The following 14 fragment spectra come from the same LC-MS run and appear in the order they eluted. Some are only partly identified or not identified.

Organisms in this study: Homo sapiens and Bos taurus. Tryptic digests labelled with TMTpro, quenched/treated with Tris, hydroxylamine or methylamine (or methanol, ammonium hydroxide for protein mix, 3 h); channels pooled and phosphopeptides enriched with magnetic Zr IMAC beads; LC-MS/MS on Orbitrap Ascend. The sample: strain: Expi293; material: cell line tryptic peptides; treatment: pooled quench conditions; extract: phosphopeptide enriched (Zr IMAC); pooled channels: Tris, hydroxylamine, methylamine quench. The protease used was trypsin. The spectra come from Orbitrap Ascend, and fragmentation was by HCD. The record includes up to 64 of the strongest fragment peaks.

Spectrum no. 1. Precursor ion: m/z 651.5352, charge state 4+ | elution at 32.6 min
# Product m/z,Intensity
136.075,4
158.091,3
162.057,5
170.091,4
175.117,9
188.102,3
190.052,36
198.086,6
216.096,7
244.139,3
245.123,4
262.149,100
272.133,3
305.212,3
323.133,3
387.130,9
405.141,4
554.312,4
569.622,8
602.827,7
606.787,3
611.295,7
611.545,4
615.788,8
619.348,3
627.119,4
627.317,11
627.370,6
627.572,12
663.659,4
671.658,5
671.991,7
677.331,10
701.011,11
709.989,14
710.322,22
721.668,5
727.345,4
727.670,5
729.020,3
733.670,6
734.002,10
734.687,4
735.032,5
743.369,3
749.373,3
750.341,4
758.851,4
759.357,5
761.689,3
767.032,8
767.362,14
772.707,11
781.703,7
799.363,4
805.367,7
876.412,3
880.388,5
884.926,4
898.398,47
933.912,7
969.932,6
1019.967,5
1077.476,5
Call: [Acetyl]-M[Oxidation]NTAPSRPS[Phospho]PTRRDPYGFGDSR 60% / [Acetyl]-M[Oxidation]NTAPS[Phospho]RPSPTRRDPYGFGDSR 20% / [Acetyl]-M[Oxidation]NTAPSRPSPT[Phospho]RRDPYGFGDSR 10%
Peak assignments (top candidate): 262.149 y2 | 898.398 y8 | 190.052 b1 | 710.322 y18 3+ isotope | 709.989 y18 3+ | 734.002 y19 3+ isotope | 387.130 b3-H2O | 175.117 y1 | 805.367 y21 3+ | 216.096 int(NT) | 198.086 int(NT-H2O) | 733.670 y19 3+ | 162.057 a1 | 880.388 y8-H2O | 405.141 b3 | 245.123 y2-NH3 | 136.075 immonium Y | 158.091 y1-NH3 | 244.139 y2-H2O | 188.102 int(NT-CO) | 272.133 int(RD)

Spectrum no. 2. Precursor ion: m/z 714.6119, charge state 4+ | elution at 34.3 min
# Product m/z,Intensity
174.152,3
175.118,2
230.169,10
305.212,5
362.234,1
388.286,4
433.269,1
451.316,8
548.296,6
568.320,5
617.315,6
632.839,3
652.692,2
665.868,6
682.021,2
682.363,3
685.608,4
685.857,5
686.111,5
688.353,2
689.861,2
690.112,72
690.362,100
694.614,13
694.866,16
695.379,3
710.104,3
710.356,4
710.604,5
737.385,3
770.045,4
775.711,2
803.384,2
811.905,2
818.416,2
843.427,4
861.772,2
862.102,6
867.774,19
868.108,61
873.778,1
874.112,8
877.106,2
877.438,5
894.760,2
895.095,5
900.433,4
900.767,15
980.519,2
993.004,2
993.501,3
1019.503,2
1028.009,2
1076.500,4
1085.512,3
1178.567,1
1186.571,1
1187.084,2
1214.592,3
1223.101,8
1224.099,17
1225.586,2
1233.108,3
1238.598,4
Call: [TMTpro]-GADS[Phospho]GEEK[TMTpro]EEGINREDK[TMTpro] 99%
Peak assignments: 690.362 prec-H3PO4 4+ isotope | 690.112 prec-H3PO4 4+ | 451.316 y1 | 548.296 b3 | 617.315 b4-H3PO4 | 305.212 tag ion | 710.604 prec-NH3 4+ isotope | 568.320 y7 2+ | 770.045 y14 3+ | 710.356 prec-NH3 4+ | 1238.598 y16-H2O 2+ | 695.379 y3 | 632.839 y8 2+ | 710.104 prec-H2O 4+ | 803.384 b6-H3PO4 | 811.905 b10-H3PO4 2+ | 688.353 y9-H2O 2+ | 362.234 b1 | 433.269 b2

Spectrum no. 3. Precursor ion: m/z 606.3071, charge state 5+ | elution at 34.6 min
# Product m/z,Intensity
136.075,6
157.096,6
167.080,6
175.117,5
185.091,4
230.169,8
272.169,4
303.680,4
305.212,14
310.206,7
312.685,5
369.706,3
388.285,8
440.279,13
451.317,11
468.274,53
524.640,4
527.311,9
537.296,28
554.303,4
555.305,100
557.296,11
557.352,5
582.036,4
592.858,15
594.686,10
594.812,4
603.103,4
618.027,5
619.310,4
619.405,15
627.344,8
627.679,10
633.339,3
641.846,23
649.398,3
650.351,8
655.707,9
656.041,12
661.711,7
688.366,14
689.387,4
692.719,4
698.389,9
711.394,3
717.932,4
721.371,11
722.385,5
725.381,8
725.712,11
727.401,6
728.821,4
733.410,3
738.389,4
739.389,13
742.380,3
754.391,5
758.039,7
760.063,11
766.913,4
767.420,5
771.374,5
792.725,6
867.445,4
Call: [TMTpro]-YSPSQNS[Phospho]PIHHIPSRRS[Phospho]PAK[TMTpro] 85% / [TMTpro]-YSPSQNS[Phospho]PIHHIPS[Phospho]RRSPAK[TMTpro] 15%
Peak assignments (top candidate): 555.305 b2 | 468.274 b1 | 537.296 b2-H2O | 641.846 y8 2+ | 592.858 y8-H3PO4 2+ | 619.405 y3 | 305.212 tag ion | 739.389 b4 | 440.279 a1 | 451.317 y1 | 557.296 y11 3+ | 627.679 y13 3+ isotope | 527.311 a2 | 698.389 y9 2+ | 627.344 y13 3+ | 310.206 y3 2+ | 157.096 int(SP-CO) | 792.725 y17 3+ | 136.075 immonium Y | 167.080 int(SP-H2O) | 767.420 y10 2+ isotope | 717.932 y10-H3PO4 2+ | 185.091 int(SP) | 689.387 y9-H2O 2+ | 867.445 b5 | 766.913 y10 2+ | 649.398 y9-H3PO4 2+ | 633.339 y8-NH3 2+ | 711.394 a4

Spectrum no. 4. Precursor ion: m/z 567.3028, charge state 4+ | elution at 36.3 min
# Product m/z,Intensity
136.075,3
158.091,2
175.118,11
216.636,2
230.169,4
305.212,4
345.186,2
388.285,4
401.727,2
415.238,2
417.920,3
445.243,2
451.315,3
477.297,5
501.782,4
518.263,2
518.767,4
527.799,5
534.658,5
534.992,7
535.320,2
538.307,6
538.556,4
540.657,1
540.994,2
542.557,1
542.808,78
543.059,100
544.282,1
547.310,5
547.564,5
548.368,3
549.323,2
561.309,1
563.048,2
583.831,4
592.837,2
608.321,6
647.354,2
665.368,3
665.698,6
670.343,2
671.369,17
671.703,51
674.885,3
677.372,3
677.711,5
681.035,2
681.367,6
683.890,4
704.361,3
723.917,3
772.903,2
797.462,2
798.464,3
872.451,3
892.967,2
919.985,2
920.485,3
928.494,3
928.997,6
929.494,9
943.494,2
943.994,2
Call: [TMTpro]-TK[TMTpro]DSGS[Phospho]ISLQETRR 85% / [TMTpro]-TK[TMTpro]DS[Phospho]GSISLQETRR 10%
Peak assignments (top candidate): 543.059 prec-H3PO4 4+ isotope | 542.808 prec-H3PO4 4+ | 175.118 y1 | 608.321 y11-H3PO4 2+ | 477.297 b3 2+ | 583.831 b6-H3PO4 2+ | 501.782 y8 2+ | 683.890 b8-H3PO4 2+ | 305.212 tag ion | 872.451 y7-NH3 | 216.636 y3 2+ | 445.243 y7 2+ | 345.186 y5 2+ | 158.091 y1-NH3 | 401.727 y6 2+ | 549.323 b5 2+ | 415.238 y3-NH3 | 563.048 prec-NH3 4+ | 561.309 y4 | 544.282 y4-NH3

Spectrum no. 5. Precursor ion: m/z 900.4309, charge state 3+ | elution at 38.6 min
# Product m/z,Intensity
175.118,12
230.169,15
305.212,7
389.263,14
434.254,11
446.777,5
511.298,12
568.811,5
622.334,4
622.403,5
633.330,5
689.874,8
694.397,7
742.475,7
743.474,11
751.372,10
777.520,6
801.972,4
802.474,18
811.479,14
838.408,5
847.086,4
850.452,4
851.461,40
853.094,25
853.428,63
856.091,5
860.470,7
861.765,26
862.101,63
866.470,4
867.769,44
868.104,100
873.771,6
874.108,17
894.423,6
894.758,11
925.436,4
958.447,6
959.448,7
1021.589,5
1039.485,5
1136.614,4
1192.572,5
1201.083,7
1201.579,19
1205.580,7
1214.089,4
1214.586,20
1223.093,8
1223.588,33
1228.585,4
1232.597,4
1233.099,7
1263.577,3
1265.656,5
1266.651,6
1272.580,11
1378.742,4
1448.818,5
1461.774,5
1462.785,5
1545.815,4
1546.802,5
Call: [TMTpro]-ESTESSNTT[Phospho]IEDEDVK[TMTpro]AR 80% / [TMTpro]-ESTESSNT[Phospho]TIEDEDVK[TMTpro]AR 15%
Peak assignments (top candidate): 868.104 prec-H3PO4 3+ isotope | 867.769 prec-H3PO4 3+ | 389.263 y4 2+ | 511.298 y6 2+ | 175.118 y1 | 434.254 b1 | 894.758 prec-NH3 3+ | 751.372 b4 | 689.874 y9 2+ | 305.212 tag ion | 1266.651 y8 isotope | 777.520 y4 | 894.423 prec-H2O 3+ | 446.777 y5 2+ | 1039.485 b7 | 1265.656 y8 | 568.811 y7 2+ | 633.330 y8 2+ | 838.408 b5 | 1462.785 y10-H3PO4 isotope | 1461.774 y10-H3PO4 | 1021.589 y6 | 1136.614 y7 | 1378.742 y9 | 925.436 b6 | 1214.089 b17-H3PO4 2+ | 622.334 b3

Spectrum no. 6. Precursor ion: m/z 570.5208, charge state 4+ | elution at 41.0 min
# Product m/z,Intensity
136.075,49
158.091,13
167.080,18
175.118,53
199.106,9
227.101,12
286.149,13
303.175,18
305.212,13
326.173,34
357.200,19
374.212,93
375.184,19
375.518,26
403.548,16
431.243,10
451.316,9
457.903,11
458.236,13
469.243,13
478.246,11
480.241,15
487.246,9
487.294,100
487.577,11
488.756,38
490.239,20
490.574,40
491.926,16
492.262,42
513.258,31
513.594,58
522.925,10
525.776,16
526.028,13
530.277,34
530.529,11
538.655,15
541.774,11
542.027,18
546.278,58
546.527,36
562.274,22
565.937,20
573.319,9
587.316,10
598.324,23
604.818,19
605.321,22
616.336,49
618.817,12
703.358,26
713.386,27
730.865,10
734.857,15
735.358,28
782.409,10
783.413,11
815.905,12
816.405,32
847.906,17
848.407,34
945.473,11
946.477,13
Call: [TMTpro]-RRDEDM[Oxidation]LYS[Phospho]PELAQR 99%
Peak assignments: 487.294 y4 | 374.212 y3 | 175.118 y1 | 136.075 immonium Y | 616.336 y5 | 488.756 b5 2+ | 326.173 b5 3+ | 848.407 b11-H3PO4 2+ isotope | 713.386 y6 | 375.518 b6 3+ isotope | 598.324 y5-H2O | 562.274 b6 2+ | 375.184 b6 3+ | 357.200 y6 2+ | 303.175 y2 | 847.906 b11-H3PO4 2+ | 480.241 b5-NH3 2+ | 734.857 b9-H3PO4 2+ | 305.212 tag ion | 286.149 y2-NH3 | 158.091 y1-NH3 | 946.477 y8-H3PO4 isotope | 227.101 int(PE) | 618.817 b7 2+ | 945.473 y8-H3PO4 | 783.413 y7-H3PO4 isotope | 782.409 y7-H3PO4 | 431.243 b4 2+ | 199.106 int(PE-CO)

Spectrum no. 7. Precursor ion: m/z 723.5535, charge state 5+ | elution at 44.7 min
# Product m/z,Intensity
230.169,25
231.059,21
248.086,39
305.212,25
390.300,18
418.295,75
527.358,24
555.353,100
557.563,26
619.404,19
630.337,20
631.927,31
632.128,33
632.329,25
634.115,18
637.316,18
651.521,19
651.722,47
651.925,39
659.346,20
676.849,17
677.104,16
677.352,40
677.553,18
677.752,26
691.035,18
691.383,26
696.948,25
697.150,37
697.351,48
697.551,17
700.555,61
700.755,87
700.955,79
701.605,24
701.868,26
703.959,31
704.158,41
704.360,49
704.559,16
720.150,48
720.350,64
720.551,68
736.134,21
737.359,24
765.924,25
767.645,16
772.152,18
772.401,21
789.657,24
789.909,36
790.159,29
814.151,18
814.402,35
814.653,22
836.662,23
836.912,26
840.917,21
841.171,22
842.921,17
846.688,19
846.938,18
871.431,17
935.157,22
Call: [TMTpro]-LHPESK[TMTpro]DDK[TMTpro]HGSYEDAVHS[Phospho]GALND 50% / [TMTpro]-LHPESK[TMTpro]DDK[TMTpro]HGSY[Phospho]EDAVHSGALND 5%
Peak assignments (top candidate): 555.353 b2 | 418.295 b1 | 720.551 prec-NH3 5+ 2nd isotope | 720.350 prec-NH3 5+ isotope | 704.360 prec-H3PO4 5+ 2nd isotope | 720.150 prec-NH3 5+ | 704.158 prec-H3PO4 5+ isotope | 248.086 y2 | 703.959 prec-H3PO4 5+ | 765.924 b8 2+ | 305.212 tag ion | 527.358 a2 | 231.059 y2-NH3 | 390.300 a1 | 704.559 prec-H3PO4 5+ 3rd isotope

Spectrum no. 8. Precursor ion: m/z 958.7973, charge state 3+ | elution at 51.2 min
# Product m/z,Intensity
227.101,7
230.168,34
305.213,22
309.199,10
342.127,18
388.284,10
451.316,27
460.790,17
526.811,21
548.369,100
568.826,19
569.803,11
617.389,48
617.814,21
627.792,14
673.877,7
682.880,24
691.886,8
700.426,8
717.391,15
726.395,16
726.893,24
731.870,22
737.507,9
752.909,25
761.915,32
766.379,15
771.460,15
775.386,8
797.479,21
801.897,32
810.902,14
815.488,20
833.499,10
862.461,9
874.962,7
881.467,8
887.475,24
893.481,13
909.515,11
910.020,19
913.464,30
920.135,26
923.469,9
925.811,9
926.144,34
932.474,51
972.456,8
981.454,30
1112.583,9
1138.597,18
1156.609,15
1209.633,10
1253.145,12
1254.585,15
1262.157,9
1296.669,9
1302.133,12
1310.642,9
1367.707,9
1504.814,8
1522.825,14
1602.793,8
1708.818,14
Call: [TMTpro]-K[TMTpro]NS[Phospho]TDLDSAPEDPTS[Phospho]PK[TMTpro] 95%
Peak assignments: 548.369 y2 | 932.474 b12-H3PO4 2+ | 617.389 y3-H3PO4 | 926.144 prec-H3PO4 3+ | 761.915 b9-H3PO4 2+ | 801.897 b9-H2O 2+ | 913.464 y5 | 981.454 b12 2+ | 451.316 y1 | 726.893 b8-H3PO4 2+ isotope | 682.880 b7-H3PO4 2+ | 731.870 b7 2+ | 305.213 tag ion | 617.814 b5 2+ | 815.488 y5-H3PO4 | 568.826 b5-H3PO4 2+ | 342.127 int(PED) | 460.790 b3-H3PO4 2+ | 726.395 b8-H3PO4 2+ | 1156.609 y8-H3PO4 | 766.379 b8-H2O 2+ | 1254.585 y8 | 1522.825 b9-H3PO4 | 627.792 y8 2+ | 810.902 b9 2+ | 309.199 y3-H3PO4 2+ | 737.507 b1 | 972.456 b12-H2O 2+ | 775.386 b8 2+ | 1602.793 b9-H2O | 227.101 int(PE) | 874.962 b11-H3PO4 2+

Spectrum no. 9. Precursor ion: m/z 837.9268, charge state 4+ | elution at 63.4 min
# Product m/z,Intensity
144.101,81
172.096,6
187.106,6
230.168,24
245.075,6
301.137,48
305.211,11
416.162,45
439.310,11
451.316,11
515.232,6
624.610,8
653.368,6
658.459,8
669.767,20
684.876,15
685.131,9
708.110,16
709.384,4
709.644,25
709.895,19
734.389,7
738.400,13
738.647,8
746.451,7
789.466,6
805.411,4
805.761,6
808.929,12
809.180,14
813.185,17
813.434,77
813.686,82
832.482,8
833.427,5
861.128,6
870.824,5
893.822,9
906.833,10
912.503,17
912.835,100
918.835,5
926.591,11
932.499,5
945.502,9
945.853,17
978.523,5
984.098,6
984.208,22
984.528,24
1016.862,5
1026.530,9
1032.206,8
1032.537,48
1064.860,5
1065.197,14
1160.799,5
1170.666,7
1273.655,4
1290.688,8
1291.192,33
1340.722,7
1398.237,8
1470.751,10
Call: [Acetyl]-MGLDLPDGGHLT[Phospho]HGFM[Oxidation]TDK[TMTpro]K[TMTpro]K[TMTpro] 25% / [Acetyl]-M[Oxidation]GLDLPDGGHLT[Phospho]HGFMTDK[TMTpro]K[TMTpro]K[TMTpro] 20% / [Acetyl]-MGLDLPDGGHLTHGFM[Oxidation]T[Phospho]DK[TMTpro]K[TMTpro]K[TMTpro] 10%
Peak assignments (top candidate): 813.686 prec-H3PO4 4+ isotope | 813.434 prec-H3PO4 4+ | 439.310 y3 3+ | 451.316 y1 | 658.459 y3 2+ | 1340.722 y15 2+ | 833.427 prec-H2O 4+

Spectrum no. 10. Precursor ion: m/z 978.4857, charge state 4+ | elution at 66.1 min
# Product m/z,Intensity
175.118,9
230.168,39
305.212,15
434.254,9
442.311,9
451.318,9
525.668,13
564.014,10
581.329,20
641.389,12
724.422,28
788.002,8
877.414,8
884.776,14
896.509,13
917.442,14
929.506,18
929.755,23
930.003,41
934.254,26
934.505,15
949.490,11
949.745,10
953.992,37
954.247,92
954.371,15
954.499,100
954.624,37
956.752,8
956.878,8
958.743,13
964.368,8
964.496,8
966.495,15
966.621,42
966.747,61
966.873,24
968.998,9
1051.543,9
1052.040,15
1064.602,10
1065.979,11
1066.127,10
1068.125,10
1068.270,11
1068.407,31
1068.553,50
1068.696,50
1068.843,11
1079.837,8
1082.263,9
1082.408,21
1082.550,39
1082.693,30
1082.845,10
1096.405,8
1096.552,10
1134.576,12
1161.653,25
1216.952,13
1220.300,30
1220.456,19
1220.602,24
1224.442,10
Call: [TMTpro]-EK[TMTpro]SATRPS[Phospho]PS[Phospho]PERSSTGPEPPAPTPLLAER 75%
Peak assignments: 954.499 prec-H3PO4 4+ 2nd isotope | 954.247 prec-H3PO4 4+ isotope | 953.992 prec-H3PO4 4+ | 724.422 b8-H3PO4 2+ | 1161.653 y11 | 581.329 y11 2+ | 1052.040 y20 2+ isotope | 305.212 tag ion | 917.442 b19 3+ | 896.509 y8 | 1134.576 b15-H3PO4 2+ | 641.389 b6 2+ | 1096.552 b13 2+ | 1064.602 y10 | 434.254 b1 | 1051.543 y20 2+ | 175.118 y1

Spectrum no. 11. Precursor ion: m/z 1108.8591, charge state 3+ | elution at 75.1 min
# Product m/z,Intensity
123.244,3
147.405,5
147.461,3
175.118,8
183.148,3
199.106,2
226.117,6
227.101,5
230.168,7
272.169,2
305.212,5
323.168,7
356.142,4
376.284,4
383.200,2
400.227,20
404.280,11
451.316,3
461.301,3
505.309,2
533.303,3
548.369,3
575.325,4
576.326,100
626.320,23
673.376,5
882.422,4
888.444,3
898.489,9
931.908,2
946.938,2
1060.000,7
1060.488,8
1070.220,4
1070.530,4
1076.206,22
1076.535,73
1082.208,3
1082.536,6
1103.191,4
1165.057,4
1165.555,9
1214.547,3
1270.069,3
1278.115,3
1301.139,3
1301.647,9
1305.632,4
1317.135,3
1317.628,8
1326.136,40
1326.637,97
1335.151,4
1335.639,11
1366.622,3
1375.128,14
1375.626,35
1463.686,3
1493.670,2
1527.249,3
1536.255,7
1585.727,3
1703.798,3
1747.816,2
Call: [TMTpro]-VGDPPQPLPEEPMEVQGAERAS[Phospho]PEPQR 90%
Peak assignments: 576.326 b3 | 1326.637 y24-H3PO4 2+ isotope | 1076.535 prec-H3PO4 3+ isotope | 1326.136 y24-H3PO4 2+ | 1375.626 y24 2+ isotope | 626.320 y5 | 1076.206 prec-H3PO4 3+ | 400.227 y3 | 1375.128 y24 2+ | 404.280 b1 | 898.489 b6 | 1165.555 y21-H3PO4 2+ isotope | 1301.647 b22-H3PO4 2+ isotope | 175.118 y1 | 323.168 int(PPQ) | 226.117 int(PQ) | 305.212 tag ion | 673.376 b4 | 227.101 int(PE) | 1103.191 prec-NH3 3+ | 376.284 a1 | 882.422 y16-H3PO4 2+ | 356.142 int(PEE) | 1165.057 y21-H3PO4 2+ | 533.303 int(PPQPL) | 461.301 b2 | 1301.139 b22-H3PO4 2+ | 1366.622 y24-NH3 2+ | 383.200 y3-NH3 | 946.938 y17-H3PO4 2+ | 199.106 int(PE-CO)

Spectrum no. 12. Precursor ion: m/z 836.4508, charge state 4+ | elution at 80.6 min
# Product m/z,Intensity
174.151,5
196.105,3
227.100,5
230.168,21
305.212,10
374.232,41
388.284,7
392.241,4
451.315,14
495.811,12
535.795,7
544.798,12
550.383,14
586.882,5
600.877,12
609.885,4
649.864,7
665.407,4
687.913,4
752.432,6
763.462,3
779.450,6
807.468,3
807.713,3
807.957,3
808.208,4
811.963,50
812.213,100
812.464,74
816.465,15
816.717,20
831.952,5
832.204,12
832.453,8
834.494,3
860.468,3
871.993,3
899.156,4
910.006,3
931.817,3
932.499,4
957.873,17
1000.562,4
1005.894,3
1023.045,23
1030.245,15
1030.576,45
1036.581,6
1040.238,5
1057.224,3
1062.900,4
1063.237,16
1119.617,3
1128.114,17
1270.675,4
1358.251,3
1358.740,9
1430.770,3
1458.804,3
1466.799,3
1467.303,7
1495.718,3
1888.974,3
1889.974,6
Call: [TMTpro]-S[Phospho]PSK[TMTpro]PLPEVTDEYK[TMTpro]NDVK[TMTpro] 55% / [TMTpro]-SPS[Phospho]K[TMTpro]PLPEVTDEYK[TMTpro]NDVK[TMTpro] 40%
Peak assignments (top candidate): 812.213 prec-H3PO4 4+ isotope | 812.464 prec-H3PO4 4+ 2nd isotope | 811.963 prec-H3PO4 4+ | 1023.045 y12 2+ | 957.873 y17 3+ | 1128.114 y14 2+ | 451.315 y1 | 550.383 y2 | 832.204 prec-NH3 4+ | 600.877 b6-H3PO4 2+ | 544.798 b4 2+ | 495.811 b4-H3PO4 2+ | 305.212 tag ion | 832.453 prec-NH3 4+ isotope | 649.864 b6 2+ | 535.795 b4-H2O 2+ | 779.450 y4 | 752.432 y7 2+ | 227.100 int(PE) | 831.952 prec-H2O 4+ | 665.407 y3 | 687.913 y6 2+ | 860.468 y9 2+ | 763.462 b9-H3PO4 2+ | 910.006 y10 2+ | 931.817 b16 3+

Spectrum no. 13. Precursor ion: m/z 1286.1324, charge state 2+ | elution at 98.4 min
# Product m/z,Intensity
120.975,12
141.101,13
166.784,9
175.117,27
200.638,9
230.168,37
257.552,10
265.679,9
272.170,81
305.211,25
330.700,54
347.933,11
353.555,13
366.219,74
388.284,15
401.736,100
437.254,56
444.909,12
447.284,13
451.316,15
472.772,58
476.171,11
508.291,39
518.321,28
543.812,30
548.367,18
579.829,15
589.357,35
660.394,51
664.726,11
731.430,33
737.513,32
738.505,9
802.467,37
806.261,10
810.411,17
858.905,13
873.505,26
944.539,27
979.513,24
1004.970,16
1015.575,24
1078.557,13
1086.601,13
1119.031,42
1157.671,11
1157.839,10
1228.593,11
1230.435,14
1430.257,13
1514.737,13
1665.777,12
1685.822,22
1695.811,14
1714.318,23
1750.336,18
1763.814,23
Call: [TMTpro]-AAAAAAAAAAAPPAPPEGAS[Phospho]PGDSAR 50% / [TMTpro]-AAAAAAAAAAAPPAPPEGASPGDS[Phospho]AR 40%
Peak assignments (top candidate): 660.394 b5 | 802.467 b7 | 589.357 b4 | 731.430 b6 | 518.321 b3 | 944.539 b9 | 175.117 y1 | 873.505 b8 | 305.211 tag ion | 1015.575 b10 | 447.284 b2

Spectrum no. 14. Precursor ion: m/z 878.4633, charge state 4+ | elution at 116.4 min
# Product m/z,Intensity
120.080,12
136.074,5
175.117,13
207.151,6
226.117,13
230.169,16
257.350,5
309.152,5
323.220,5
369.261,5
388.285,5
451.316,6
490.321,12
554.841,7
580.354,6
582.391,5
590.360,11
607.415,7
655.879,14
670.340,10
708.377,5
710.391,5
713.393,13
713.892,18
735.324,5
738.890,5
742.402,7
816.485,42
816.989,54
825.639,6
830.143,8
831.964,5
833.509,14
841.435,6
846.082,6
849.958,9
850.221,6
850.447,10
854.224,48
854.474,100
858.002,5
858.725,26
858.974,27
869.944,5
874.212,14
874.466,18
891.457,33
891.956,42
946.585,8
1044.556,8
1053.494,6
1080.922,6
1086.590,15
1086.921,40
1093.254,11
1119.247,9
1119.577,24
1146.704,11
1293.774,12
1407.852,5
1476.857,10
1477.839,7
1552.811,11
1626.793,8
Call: [TMTpro]-K[TMTpro]IEEAMDGSET[Phospho]PQLFTVLPEK[TMTpro]R 95%
Peak assignments: 816.989 y11 2+ isotope | 816.485 y11 2+ | 891.956 b11-H3PO4 2+ isotope | 891.457 b11-H3PO4 2+ | 713.892 b7 2+ isotope | 874.466 prec-NH3 4+ isotope | 655.879 b6 2+ | 874.212 prec-NH3 4+ | 833.509 y4 | 713.393 b7 2+ | 175.117 y1 | 120.080 immonium F | 490.321 b3 2+ | 1293.774 y8 | 1552.811 b9-NH3 | 1146.704 y7 | 590.360 b5 2+ | 946.585 y5 | 607.415 y2 | 554.841 b4 2+ | 858.002 y12-H3PO4 2+ | 369.261 b1 2+